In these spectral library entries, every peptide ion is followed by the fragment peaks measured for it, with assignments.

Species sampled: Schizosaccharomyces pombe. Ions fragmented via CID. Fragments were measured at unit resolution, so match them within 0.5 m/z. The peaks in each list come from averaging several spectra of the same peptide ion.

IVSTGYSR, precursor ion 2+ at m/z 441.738
175.1 [4%] (y1)
185.2 [10%] (a2)
213.1 [15%] (b2)
216.1 [6%]
244.1 [3%]
300.2 [4%] (b3)
326.6 [3%]
336.2 [5%]
341.3 [5%]
342.1 [3%]
353.6 [3%]
372.0 [6%]
377.3 [4%]
379.2 [5%]
380.2 [3%]
381.2 [3%]
383.2 [5%] (b4-18)
385.1 [6%]
388.9 [5%]
395.6 [6%]
396.2 [4%]
397.2 [4%]
398.2 [3%]
400.5 [6%]
405.1 [7%]
406.2 [6%]
407.2 [3%]
409.4 [5%]
410.5 [4%]
413.1 [3%]
414.2 [8%]
415.0 [6%]
418.2 [4%]
419.0 [5%]
420.2 [8%]
421.0 [6%]
423.5 [40%]
424.1 [25%]
425.1 [10%]
426.0 [5%]
427.3 [5%]
429.3 [11%]
432.6 [100%] (p-18^2)
433.3 [21%]
435.1 [7%]
436.2 [5%]
472.2 [3%]
482.3 [9%] (y4)
523.8 [3%]
536.7 [3%]
548.3 [6%]
553.3 [4%]
583.3 [13%] (y5)
585.9 [4%]
597.4 [3%]
621.3 [4%] (b6)
634.3 [3%]
635.5 [3%]
638.3 [5%]
666.4 [11%]
667.6 [3%]
670.4 [69%] (y6)
671.2 [6%]
769.5 [3%]
Probability correct: 0.99

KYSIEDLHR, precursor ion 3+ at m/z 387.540
129.2 [11%]
133.3 [7%]
157.2 [8%]
175.2 [100%] (y1)
203.2 [8%]
213.2 [98%] (y3^2)
227.1 [8%]
245.3 [9%]
251.1 [8%]
256.9 [32%]
258.0 [8%]
270.8 [20%] (y4^2)
279.9 [8%]
283.1 [9%]
288.1 [8%]
289.2 [21%]
297.1 [22%]
312.2 [39%] (y2)
313.1 [8%]
327.2 [9%]
330.3 [7%]
331.0 [13%]
335.4 [8%] (y5^2)
340.9 [13%]
342.2 [12%]
343.3 [12%]
352.1 [54%]
356.8 [9%]
361.1 [8%] (b3-18)
361.9 [9%]
364.7 [12%]
367.1 [9%]
369.2 [80%]
370.2 [61%]
371.1 [15%]
372.1 [10%]
373.1 [20%]
375.3 [13%]
376.0 [69%]
377.4 [20%]
377.9 [63%]
378.9 [31%]
380.8 [25%]
382.0 [70%]
391.8 [8%] (y6^2)
425.3 [13%] (y3 or b7^2)
435.5 [35%] (y7^2)
437.2 [14%]
472.4 [10%]
475.6 [10%]
479.6 [7%]
489.4 [13%]
492.4 [9%] (b4)
507.7 [12%]
517.0 [87%] (y8^2)
517.7 [16%]
522.5 [9%]
540.3 [23%] (y4)
541.5 [8%]
561.3 [25%]
607.3 [16%]
669.2 [10%] (y5)
719.5 [28%]
736.3 [26%] (b6)
Probability correct: 0.99

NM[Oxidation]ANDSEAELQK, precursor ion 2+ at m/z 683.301
262.1 [31%] (b2)
275.2 [9%] (y2)
333.1 [14%] (b3)
388.3 [30%] (y3)
447.2 [9%] (b4)
517.4 [30%] (y4 or y9^2)
545.2 [8%] (b5-17)
550.9 [10%]
554.3 [24%]
559.4 [9%]
562.2 [25%] (b5)
568.3 [7%]
587.5 [8%]
588.3 [46%] (y5)
589.3 [15%] (y5 13C)
617.1 [9%]
622.3 [10%]
623.0 [8%]
625.3 [12%]
626.3 [12%]
630.8 [13%]
632.0 [8%]
634.0 [19%]
634.7 [10%]
642.4 [25%]
643.4 [8%]
649.2 [9%] (b6)
650.7 [11%]
651.5 [31%]
651.9 [9%]
656.7 [8%]
657.3 [18%]
658.1 [11%]
664.5 [28%]
665.6 [58%]
666.3 [33%]
673.6 [49%]
674.6 [82%] (p-18^2)
699.3 [8%]
717.4 [22%] (y6)
804.4 [59%] (y7)
805.4 [17%] (y7 13C)
831.3 [7%] (b8-18)
832.3 [8%] (b8-17)
859.3 [21%]
860.3 [23%]
861.6 [7%]
901.5 [8%] (y8-18)
919.4 [37%] (y8)
920.4 [14%] (y8 13C)
946.4 [11%]
961.4 [15%] (b9-17)
978.4 [13%] (b9)
1031.4 [13%]
1033.4 [56%] (y9)
1034.4 [20%] (y9 13C)
1087.5 [10%] (y10-17)
1091.3 [11%] (b10)
1104.5 [100%] (y10)
1105.4 [44%] (y10 13C)
1118.5 [13%]
1202.4 [10%] (b11-17)
1219.5 [16%] (b11)
1220.2 [8%]
Probability correct: 0.99

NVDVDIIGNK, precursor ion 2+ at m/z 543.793
186.1 [12%] (a2)
197.1 [1%]
214.1 [13%] (b2)
242.1 [1%]
261.2 [1%]
283.2 [2%]
284.2 [1%]
317.2 [1%]
318.3 [7%] (y3)
329.3 [4%] (b3)
400.1 [2%]
413.6 [1%]
414.3 [1%]
428.1 [4%]
430.2 [3%]
431.3 [6%] (y4)
463.0 [1%]
472.5 [1%]
486.9 [3%] (y9^2)
498.3 [2%]
501.5 [2%]
507.8 [1%]
512.7 [2%]
515.3 [2%]
616.0 [1%]
639.4 [1%]
650.2 [1%]
651.5 [1%]
656.4 [6%] (b6)
657.7 [1%]
659.5 [14%] (y6)
660.8 [1%]
664.6 [2%]
678.0 [2%]
679.1 [1%]
693.6 [3%]
694.9 [11%]
695.8 [1%]
706.2 [2%]
708.0 [6%]
740.7 [1%]
747.4 [1%]
751.3 [1%]
752.3 [2%] (b7-17)
758.5 [9%] (y7)
769.4 [8%] (b7)
855.6 [2%]
873.4 [100%] (y8)
874.3 [9%] (y8 13C)
941.3 [2%]
982.5 [5%]
Probability correct: 0.99